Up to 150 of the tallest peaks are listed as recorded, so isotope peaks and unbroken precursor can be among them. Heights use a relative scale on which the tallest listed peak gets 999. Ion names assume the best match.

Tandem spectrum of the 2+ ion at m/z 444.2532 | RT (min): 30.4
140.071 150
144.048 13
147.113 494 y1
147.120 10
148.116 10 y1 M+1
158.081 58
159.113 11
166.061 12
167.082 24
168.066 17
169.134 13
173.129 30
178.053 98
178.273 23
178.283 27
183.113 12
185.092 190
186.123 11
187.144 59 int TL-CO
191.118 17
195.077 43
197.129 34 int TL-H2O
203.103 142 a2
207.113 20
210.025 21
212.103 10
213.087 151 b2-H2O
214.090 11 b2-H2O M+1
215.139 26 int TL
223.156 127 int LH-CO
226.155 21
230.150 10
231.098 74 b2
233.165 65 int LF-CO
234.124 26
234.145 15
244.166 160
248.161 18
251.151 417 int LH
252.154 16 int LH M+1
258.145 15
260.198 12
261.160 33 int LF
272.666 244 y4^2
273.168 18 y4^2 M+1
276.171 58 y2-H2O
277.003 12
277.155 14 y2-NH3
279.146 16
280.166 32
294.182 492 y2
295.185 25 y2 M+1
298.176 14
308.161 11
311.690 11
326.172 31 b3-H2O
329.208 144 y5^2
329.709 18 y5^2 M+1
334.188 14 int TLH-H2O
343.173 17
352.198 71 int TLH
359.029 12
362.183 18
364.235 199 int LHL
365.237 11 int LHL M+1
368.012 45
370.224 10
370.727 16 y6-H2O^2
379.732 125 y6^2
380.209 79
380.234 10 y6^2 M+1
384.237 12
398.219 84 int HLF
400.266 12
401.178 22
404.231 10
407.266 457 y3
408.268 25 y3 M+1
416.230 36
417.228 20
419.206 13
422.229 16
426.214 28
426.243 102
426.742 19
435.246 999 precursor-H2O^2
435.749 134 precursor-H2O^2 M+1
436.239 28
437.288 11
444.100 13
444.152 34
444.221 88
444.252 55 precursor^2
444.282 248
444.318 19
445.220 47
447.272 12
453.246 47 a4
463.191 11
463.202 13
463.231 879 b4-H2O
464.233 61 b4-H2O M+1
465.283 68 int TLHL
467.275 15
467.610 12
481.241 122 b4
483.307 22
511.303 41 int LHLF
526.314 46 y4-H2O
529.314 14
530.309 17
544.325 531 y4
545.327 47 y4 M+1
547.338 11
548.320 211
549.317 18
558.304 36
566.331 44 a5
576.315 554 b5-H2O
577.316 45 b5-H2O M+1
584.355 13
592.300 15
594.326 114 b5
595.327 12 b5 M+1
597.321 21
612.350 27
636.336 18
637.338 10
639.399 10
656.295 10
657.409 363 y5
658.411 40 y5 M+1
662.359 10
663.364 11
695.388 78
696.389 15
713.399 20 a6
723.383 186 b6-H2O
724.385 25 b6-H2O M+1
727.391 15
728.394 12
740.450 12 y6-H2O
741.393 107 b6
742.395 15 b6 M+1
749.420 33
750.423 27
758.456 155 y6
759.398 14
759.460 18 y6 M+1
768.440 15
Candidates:
* ETLHLFK (99%)
Modified residues: none | Theoretical neutral mass: 886.4913 Da | Bond coverage: 6 of 6 | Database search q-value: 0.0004 | Observed mass: 886.492 Da | Order not shown by the fragments: none

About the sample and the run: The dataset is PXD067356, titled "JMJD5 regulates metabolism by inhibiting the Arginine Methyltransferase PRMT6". Species listed for the study: Homo sapiens and Mus musculus. The sample: genotype: JMJD5 catalytically dead mutant. Digestion was done with trypsin. MS/MS on Orbitrap Fusion Lumos, fragmentation by HCD.